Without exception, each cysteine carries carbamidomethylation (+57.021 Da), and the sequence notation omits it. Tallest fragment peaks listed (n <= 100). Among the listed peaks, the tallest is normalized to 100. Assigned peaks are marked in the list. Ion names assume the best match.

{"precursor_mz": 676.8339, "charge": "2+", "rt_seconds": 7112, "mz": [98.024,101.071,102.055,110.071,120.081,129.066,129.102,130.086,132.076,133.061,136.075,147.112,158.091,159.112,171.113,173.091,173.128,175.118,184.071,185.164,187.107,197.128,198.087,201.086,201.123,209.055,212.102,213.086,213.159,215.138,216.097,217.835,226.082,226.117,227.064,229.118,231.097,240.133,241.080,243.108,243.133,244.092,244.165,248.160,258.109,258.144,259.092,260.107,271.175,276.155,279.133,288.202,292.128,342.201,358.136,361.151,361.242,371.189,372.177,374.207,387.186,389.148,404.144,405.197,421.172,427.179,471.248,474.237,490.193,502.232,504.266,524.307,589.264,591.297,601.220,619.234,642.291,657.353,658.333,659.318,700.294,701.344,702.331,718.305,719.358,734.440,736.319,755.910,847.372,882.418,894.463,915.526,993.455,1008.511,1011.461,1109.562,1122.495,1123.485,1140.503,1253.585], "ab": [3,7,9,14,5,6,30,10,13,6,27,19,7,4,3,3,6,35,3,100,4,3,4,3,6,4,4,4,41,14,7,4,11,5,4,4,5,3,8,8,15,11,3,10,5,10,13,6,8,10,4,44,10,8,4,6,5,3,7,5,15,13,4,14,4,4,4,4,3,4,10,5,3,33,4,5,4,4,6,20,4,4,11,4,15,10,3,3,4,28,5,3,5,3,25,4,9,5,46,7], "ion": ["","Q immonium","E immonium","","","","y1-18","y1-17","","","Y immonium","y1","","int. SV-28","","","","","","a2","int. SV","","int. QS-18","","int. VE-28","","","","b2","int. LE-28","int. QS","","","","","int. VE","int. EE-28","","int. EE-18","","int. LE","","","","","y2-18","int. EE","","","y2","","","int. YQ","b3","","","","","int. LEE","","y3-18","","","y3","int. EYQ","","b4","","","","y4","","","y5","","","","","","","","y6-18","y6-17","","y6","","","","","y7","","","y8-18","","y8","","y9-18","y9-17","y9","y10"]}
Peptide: VLEEYQSVEEK
Estimated probability: 99%
Precursor mass error: +1.9 ppm
Bond coverage: 10 of 10
Source protein: Tropomyosin alpha-1 chain isoform X18 (tpm1, A0AB32TJD6)
Residues: 60-70

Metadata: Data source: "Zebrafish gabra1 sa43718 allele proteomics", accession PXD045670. The specimen is from Danio rerio. Sample conditions: material: whole brain homogenate. Digested with trypsin. MS used: Q Exactive.